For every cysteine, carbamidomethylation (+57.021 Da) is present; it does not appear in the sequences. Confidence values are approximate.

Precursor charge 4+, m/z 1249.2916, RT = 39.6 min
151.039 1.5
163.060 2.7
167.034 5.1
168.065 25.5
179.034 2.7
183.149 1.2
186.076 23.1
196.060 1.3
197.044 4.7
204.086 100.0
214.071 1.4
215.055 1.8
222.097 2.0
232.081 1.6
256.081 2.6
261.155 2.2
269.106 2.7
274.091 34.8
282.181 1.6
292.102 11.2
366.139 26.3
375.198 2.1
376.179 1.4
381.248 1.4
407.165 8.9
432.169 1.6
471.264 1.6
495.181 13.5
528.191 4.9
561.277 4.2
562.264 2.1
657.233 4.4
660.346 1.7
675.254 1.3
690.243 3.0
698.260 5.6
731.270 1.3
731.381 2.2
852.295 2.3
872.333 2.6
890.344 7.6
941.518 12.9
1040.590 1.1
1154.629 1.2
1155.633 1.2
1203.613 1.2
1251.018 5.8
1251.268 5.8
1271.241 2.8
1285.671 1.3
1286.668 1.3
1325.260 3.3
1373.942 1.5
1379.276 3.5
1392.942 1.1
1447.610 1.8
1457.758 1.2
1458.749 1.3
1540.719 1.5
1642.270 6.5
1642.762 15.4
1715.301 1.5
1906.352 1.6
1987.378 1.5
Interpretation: MHYDQSQPPYYNVTAMNVPIAVWNGGK, glycosylated (about 1914 Da of glycan, composition uncertain)
ID confidence: 90%
Neutral mass: 4993.137 Da
Peaks accounted for:
204.086  ox HexNAc
274.091  ox NeuAc-H2O
366.139  ox HexHexNAc
168.065  ox HexNAc-2H2O
186.076  ox HexNAc-H2O
1642.762  Y1^2+ 13C
941.518  y9
292.102  ox NeuAc
890.344  b7
1642.270  Y1^2+
528.191  ox Hex2HexNAc
657.233  ox HexHexNAcNeuAc
561.277  y5
269.106  b2
872.333  b7-18
261.155  y3
731.381  y7
375.198  y4
660.346  y6
432.169  b3
282.181  int(PIA)
471.264  y9^2+
1540.719  Y0^2+
381.248  int(VPIA)
675.254  b5
1286.668  y12 13C
1458.749  y14 13C
1285.671  y12
1457.758  y14
1155.633  y11 13C
1154.629  y11
1040.590  y10

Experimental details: Proteins digested either in solution (ISD) or by protein aggregation capture (PAC); optional plasma pretreatments coded SMSC and RPR; LC-MS/MS proteomics. The digest was prepared with trypsin. Fragmentation was carried out by HCD.